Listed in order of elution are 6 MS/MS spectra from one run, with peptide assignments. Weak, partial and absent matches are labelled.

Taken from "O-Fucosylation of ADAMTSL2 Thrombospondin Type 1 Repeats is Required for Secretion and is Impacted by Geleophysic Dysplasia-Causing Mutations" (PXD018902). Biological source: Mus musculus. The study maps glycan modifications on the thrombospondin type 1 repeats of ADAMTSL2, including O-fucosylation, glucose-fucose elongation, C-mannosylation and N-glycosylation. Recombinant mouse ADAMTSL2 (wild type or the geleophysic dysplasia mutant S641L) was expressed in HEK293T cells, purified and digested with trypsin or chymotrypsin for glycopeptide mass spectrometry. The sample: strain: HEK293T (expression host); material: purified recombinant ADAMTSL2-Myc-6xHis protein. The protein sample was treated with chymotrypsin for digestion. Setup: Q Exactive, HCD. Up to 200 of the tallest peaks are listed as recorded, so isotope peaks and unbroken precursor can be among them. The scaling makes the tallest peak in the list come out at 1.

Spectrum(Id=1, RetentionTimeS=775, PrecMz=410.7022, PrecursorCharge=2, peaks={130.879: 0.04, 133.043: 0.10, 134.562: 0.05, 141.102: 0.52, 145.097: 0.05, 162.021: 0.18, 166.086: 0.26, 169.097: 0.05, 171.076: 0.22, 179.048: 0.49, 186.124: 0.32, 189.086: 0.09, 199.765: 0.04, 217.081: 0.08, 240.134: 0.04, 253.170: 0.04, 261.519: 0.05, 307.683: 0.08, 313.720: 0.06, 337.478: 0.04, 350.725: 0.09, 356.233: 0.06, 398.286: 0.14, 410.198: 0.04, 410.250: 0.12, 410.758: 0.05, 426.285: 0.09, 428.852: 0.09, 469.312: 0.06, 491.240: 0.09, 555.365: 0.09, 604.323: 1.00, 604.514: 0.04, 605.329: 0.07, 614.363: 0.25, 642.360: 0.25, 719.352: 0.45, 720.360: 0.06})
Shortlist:
- TDLRGVC(+57.02) [99%]
Precursor error: -1.3 ppm
Bond coverage: 4 of 6
Order not shown by the fragments: R4-V6
Explained peaks: 133.043 imm(C(cam)); 179.048 y1; 189.086 a2; 217.081 b2; 426.285 int. LRGV; 491.240 y4; 604.323 y5; 605.329 y5 isotope; 614.363 a6; 642.360 b6; 719.352 y6; 720.360 y6 isotope

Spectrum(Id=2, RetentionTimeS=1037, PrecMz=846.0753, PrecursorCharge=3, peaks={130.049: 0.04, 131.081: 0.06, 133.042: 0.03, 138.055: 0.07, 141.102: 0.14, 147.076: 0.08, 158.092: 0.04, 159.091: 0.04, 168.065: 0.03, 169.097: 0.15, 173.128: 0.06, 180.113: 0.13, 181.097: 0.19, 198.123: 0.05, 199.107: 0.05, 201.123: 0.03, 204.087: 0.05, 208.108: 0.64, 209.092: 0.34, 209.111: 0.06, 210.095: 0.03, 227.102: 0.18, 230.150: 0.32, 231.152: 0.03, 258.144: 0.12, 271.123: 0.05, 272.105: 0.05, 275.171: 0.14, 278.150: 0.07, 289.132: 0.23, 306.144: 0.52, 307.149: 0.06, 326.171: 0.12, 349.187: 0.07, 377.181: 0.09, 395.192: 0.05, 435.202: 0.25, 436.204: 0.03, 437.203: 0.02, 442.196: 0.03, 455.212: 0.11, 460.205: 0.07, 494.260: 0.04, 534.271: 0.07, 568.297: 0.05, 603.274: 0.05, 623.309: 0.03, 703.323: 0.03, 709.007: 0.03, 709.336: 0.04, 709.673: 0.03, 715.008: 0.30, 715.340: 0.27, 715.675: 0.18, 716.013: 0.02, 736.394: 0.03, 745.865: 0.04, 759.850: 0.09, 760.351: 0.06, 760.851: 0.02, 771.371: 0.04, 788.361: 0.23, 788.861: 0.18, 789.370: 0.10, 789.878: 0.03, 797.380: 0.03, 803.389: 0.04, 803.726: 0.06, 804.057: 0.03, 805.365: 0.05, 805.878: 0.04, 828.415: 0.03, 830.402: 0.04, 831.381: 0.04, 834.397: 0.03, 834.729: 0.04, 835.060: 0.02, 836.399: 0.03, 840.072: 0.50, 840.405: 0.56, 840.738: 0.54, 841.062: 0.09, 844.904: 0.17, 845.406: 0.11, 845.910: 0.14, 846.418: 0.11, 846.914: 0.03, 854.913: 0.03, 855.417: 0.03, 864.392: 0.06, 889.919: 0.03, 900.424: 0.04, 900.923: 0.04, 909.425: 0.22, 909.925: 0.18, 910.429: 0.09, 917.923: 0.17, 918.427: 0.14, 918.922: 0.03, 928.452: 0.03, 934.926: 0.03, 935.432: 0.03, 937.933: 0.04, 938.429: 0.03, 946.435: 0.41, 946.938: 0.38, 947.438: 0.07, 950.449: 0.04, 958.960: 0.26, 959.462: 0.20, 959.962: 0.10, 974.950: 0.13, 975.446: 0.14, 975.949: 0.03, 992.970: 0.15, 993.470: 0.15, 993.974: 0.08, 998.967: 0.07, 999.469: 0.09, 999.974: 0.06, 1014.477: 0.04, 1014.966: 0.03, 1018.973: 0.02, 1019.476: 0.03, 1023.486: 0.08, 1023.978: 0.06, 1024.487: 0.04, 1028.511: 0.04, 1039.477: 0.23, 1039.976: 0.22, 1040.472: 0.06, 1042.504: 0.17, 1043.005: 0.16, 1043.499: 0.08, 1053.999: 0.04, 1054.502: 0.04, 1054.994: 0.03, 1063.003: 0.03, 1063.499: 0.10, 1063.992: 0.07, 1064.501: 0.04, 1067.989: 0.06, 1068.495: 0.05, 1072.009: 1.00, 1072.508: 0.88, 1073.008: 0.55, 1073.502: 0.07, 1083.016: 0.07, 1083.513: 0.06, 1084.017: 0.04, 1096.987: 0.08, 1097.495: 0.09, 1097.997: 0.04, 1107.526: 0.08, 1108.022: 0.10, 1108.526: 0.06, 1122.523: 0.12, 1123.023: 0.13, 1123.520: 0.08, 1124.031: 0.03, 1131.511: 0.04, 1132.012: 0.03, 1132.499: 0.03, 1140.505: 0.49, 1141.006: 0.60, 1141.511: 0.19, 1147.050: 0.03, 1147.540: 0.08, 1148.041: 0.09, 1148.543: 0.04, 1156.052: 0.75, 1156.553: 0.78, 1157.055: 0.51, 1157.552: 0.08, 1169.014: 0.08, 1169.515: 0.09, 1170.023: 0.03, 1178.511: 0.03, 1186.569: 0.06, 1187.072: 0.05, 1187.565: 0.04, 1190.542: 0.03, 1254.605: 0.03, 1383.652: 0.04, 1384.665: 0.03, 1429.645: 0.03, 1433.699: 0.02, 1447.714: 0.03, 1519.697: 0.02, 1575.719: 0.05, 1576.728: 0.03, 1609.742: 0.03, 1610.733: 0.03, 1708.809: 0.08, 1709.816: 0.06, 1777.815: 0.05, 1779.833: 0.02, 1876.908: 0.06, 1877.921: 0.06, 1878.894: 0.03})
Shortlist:
- QPPAPEVELGPSRGQESNEVC(+57.02)KQ [99%]
Precursor error: +0.7 ppm
Bond coverage: 15 of 22
Order not shown by the fragments: E8-L9, P11-R13, G14-E16, S17-E19
Explained peaks: 130.049 y1-NH3; 133.042 imm(C(cam)); 141.102 int. PA-CO; 147.076 y1; 169.097 int. PA; 198.123 a2; 199.107 int. PE-CO; 208.108 b2-H2O; 209.092 b2-NH3; 209.111 b2-H2O isotope; 210.095 b2-NH3 isotope; 227.102 int. PE; 258.144 y2-NH3; 275.171 y2; 289.132 int. C(+57.02)K; 306.144 b3-NH3; 307.149 b3-NH3 isotope; 326.171 int. PEV; 377.181 b4-NH3; 395.192 int. PAPE; 435.202 y3; 436.204 y3 isotope; 455.212 int. PEVE; 494.260 int. PAPEV; 534.271 y4; 568.297 int. PEVEL; 603.274 b6-NH3; 759.850 y13++; 760.351 y13++ isotope; 760.851 y13++ 2nd isotope; 788.361 y14++; 788.861 y14++ isotope; 803.389 y22+++; 803.726 y22+++ isotope; 804.057 y22+++ 2nd isotope; 830.402 b8-H2O; 831.381 b8-NH3; 840.072 precursor-H2O+++; 840.405 precursor-H2O+++ isotope; 840.738 precursor-H2O+++ 2nd isotope; 864.392 y7; 900.424 y16-H2O++; 900.923 y16-H2O++ isotope; 909.425 y16++; 909.925 y16++ isotope; 910.429 y16++ 2nd isotope; 928.452 b18-H2O++; 950.449 y17-NH3++; 958.960 y17++; 959.462 y17++ isotope; 959.962 y17++ 2nd isotope; 992.970 b19-H2O++; 993.470 b19-H2O++ isotope; 993.974 b19-H2O++ 2nd isotope; 1014.477 y18-H2O++; 1014.966 y18-NH3++; 1023.486 y18++; 1042.504 b20-H2O++; 1043.005 b20-H2O++ isotope; 1043.499 b20-H2O++ 2nd isotope; 1063.003 y19-H2O++; 1063.499 y19-NH3++; 1063.992 y19-NH3++ isotope; 1064.501 y19-NH3++ 2nd isotope; 1072.009 y19++; 1072.508 y19++ isotope; 1073.008 y19++ 2nd isotope; 1073.502 y19++ 3rd isotope; 1107.526 y20++; 1108.022 y20++ isotope; 1108.526 y20++ 2nd isotope; 1122.523 b21-H2O++; 1123.023 b21-H2O++ isotope; 1123.520 b21-H2O++ 2nd isotope; 1124.031 b21-H2O++ 3rd isotope; 1147.050 y21-H2O++; 1147.540 y21-NH3++; 1148.041 y21-NH3++ isotope; 1148.543 y21-NH3++ 2nd isotope; 1156.052 y21++; 1156.553 y21++ isotope; 1157.055 y21++ 2nd isotope; 1157.552 y21++ 3rd isotope; 1178.511 y10; 1186.569 b22-H2O++; 1187.072 b22-H2O++ isotope; 1187.565 b22-H2O++ 2nd isotope; 1575.719 y14; 1576.728 y14 isotope

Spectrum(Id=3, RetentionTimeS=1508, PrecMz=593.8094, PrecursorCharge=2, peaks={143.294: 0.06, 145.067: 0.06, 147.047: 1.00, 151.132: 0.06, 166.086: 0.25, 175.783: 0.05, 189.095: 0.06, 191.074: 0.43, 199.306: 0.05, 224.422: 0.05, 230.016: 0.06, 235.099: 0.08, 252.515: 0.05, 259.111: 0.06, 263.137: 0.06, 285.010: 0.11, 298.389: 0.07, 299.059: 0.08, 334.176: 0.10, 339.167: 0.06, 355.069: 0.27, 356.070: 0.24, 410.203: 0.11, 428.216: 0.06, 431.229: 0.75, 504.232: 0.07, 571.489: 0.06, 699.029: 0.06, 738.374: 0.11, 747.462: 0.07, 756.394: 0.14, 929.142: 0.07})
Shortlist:
- EGIGAIGGTPPAF [90%]
Precursor error: +1.1 ppm
Bond coverage: 4 of 12
Order not shown by the fragments: E1-A5, I6-T9, P11-A12
Explained peaks: 166.086 y1; 334.176 y3; 339.167 b4-H2O; 410.203 b5-H2O; 428.216 b5; 431.229 y4; 738.374 b9-H2O; 756.394 b9

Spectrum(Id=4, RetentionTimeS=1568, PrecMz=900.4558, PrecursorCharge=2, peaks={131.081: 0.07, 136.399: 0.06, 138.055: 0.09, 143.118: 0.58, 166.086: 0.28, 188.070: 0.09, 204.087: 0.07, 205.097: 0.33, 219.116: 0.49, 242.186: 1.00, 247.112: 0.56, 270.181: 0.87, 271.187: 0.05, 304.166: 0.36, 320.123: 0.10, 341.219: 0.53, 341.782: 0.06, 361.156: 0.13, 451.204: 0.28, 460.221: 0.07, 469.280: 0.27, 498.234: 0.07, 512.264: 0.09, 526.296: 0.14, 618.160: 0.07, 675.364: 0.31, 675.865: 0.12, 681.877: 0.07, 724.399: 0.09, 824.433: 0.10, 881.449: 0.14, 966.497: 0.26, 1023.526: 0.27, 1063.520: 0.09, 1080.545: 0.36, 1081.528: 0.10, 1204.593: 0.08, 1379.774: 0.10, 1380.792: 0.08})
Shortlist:
- (+57.02)-IVAQGPTNQGLNVM(+15.99)VW [70%]
Explained peaks: 143.118 a1; 205.097 y1; 219.116 int. VM(+15.99)-CO; 242.186 a2; 247.112 int. VM(+15.99); 270.181 b2; 271.187 b2 isotope; 304.166 y2; 341.219 b3; 361.156 int. NVM(+15.99); 451.204 y3; 460.221 int. NVM(+15.99)V; 469.280 b4; 498.234 int. PTNQG; 526.296 b5; 724.399 b7; 966.497 b9; 1023.526 b10

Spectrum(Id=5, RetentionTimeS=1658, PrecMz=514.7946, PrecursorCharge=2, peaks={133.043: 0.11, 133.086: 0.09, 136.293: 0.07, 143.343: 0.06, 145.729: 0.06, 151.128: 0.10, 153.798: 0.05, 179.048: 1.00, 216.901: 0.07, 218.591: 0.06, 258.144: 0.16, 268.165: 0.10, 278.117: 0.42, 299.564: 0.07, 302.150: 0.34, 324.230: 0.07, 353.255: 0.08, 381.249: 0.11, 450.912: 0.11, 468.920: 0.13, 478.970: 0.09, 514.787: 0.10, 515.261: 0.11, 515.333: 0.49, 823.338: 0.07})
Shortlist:
- SGLIGPLIVC(+57.02) [85%]
Precursor error: +1.0 ppm
Bond coverage: 3 of 9
Order not shown by the fragments: S1-L3, I4-I8
Explained peaks: 133.043 imm(C(cam)); 179.048 y1; 258.144 b3; 268.165 int. IGP; 278.117 y2; 324.230 int. PLI; 381.249 int. LIGP

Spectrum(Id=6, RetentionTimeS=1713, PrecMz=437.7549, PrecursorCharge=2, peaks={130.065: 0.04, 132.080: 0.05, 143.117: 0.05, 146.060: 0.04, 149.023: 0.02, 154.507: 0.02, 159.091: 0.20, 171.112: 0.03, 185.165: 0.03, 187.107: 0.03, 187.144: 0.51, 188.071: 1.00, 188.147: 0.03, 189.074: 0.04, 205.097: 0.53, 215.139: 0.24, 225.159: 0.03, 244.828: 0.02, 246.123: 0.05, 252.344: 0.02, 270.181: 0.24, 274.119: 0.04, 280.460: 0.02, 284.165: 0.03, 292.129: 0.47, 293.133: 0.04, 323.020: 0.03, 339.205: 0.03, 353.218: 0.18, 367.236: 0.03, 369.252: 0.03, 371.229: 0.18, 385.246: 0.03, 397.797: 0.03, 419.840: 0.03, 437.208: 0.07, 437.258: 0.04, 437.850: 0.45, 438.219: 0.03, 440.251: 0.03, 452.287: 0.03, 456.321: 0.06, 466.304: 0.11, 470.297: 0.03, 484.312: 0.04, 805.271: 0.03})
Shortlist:
- TLVGIVSW [99%]
Precursor error: -0.9 ppm
Bond coverage: 5 of 7
Order not shown by the fragments: T1-L2, V3-G4
Explained peaks: 143.117 int. GI-CO; 159.091 imm(W); 171.112 int. GI; 187.107 int. VS; 187.144 a2; 188.147 a2 isotope; 205.097 y1; 215.139 b2; 270.181 int. LVG; 274.119 y2-H2O; 292.129 y2; 293.133 y2 isotope; 353.218 b4-H2O; 369.252 int. VGIV; 371.229 b4; 456.321 a5; 466.304 b5-H2O; 484.312 b5